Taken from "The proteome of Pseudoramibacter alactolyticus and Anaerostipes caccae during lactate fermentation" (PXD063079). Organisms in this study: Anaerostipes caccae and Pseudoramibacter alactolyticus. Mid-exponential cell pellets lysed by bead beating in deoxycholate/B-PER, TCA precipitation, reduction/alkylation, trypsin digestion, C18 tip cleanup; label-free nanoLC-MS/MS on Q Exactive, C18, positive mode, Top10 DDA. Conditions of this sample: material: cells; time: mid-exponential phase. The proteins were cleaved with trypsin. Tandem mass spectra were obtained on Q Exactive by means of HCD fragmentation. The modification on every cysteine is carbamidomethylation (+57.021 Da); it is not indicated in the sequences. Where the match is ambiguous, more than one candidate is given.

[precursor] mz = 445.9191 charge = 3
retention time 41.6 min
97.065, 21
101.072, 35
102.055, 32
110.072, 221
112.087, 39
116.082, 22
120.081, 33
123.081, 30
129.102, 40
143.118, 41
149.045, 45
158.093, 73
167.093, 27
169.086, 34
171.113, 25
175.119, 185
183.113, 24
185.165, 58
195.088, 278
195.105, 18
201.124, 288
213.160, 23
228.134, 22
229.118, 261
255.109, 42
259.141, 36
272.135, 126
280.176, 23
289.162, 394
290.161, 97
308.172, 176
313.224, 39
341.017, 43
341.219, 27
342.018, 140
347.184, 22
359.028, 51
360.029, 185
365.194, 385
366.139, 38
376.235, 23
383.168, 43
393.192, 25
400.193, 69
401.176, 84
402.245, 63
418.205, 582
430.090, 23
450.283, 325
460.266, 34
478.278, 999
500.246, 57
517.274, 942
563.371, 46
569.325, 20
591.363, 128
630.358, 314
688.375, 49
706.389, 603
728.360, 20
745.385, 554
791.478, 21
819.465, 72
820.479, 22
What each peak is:
102.055 → immonium E
110.072 → immonium H
112.087 → immonium R-NH3
143.118 → internal GI-CO
158.093 → y1-NH3
167.093 → a2
171.113 → internal GI
175.119 → y1
185.165 → internal IV-CO
195.088 → b2
201.124 → internal ID-CO
213.160 → internal IV
228.134 → internal GIG
229.118 → internal ID
259.141 → y4^2+
272.135 → y2-NH3
280.176 → a3
289.162 → y2
290.161 → b3-H2O
308.172 → b3
341.219 → internal GIGI
347.184 → b4-H2O
365.194 → b4
400.193 → y3-H2O
401.176 → y3-NH3
418.205 → y3
450.283 → a5
460.266 → b5-H2O
478.278 → b5
500.246 → y4-NH3
517.274 → y4
563.371 → a6
591.363 → b6
630.358 → y5
688.375 → b7-H2O
706.389 → b7
728.360 → y6-NH3
745.385 → y6
Candidate peptides:
1. HGIGIIDIVENR (confidence 99%)
Monoisotopic mass: 1334.7306 Da
Backbone bonds with an ion: 10 of 11
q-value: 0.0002
Organism: Anaerostipes caccae
Order not fixed by the main ion series: H1-G2